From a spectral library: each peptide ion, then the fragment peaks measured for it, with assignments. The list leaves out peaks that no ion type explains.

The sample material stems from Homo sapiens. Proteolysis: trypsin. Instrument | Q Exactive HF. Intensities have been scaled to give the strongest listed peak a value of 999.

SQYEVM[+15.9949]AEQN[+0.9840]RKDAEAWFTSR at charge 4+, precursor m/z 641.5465
120.081 <423> = imm F
136.076 <999> = imm Y
159.092 <171> = imm W
175.121 <264> = y1
199.072 <122> = b2-NH3
216.099 <602> = b2
363.200 <147> = y3
508.205 <87> = b4
510.270 <253> = y4
683.851 <168> = y11^2+
696.354 <135> = y5
741.367 <228> = y12^2+
767.379 <145> = y6
805.398 <211> = y13^2+
869.919 <206> = y14^2+
896.430 <100> = y7
905.437 <455> = y15^2+
946.953 <214> = y16-CH4SO^2+
967.464 <142> = y8
978.953 <200> = y16^2+
1028.491 <126> = y17^2+
How sure: strong

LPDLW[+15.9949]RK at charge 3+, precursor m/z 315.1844
112.087 <108> = imm R-NH3
129.102 <307> = y1-H2O
130.087 <194> = y1-NH3
147.113 <284> = y1
159.093 <55> = imm W
183.150 <51> = a2
277.490 <88> = y6^3+
286.188 <85> = y2-NH3
303.215 <144> = y2
309.690 <101> = y4^2+
326.173 <58> = b3
367.203 <122> = y5^2+
406.726 <45> = y6-H2O^2+
415.731 <287> = y6^2+
472.268 <57> = LW[+15.9949]R internal
487.281 <81> = y3-H2O
488.268 <85> = y3-NH3
505.291 <310> = y3
587.298 <61> = DLW[+15.9949]R internal
600.365 <48> = y4-H2O
601.353 <64> = y4-NH3
618.374 <521> = y4
715.392 <97> = y5-H2O
733.402 <999> = y5
How sure: strong